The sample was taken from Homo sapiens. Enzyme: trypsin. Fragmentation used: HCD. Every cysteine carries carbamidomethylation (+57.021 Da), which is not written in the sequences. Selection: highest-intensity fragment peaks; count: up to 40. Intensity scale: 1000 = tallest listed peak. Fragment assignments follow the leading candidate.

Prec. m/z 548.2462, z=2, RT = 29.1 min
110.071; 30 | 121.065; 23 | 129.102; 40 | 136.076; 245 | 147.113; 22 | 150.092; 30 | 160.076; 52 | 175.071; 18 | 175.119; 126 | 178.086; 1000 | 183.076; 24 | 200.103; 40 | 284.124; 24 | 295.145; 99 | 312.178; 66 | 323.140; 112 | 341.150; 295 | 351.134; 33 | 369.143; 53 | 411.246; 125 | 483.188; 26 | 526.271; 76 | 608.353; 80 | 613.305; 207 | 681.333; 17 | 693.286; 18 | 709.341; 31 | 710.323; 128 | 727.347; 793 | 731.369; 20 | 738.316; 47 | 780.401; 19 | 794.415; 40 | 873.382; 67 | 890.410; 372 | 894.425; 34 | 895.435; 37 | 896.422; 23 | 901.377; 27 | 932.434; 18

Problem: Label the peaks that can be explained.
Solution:
110.071 → imm. H
136.076 → imm. Y
175.119 → y1
178.086 → a1
312.178 → y2
341.150 → a2
351.134 → b2-H2O
369.143 → b2
411.246 → y3
483.188 → b3
526.271 → y4
613.305 → y5
709.341 → y6-H2O
710.323 → y6-NH3
727.347 → y6
873.382 → y7-NH3
890.410 → y7

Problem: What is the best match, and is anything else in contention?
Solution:
  (ac)-YYNSDVHR | 99%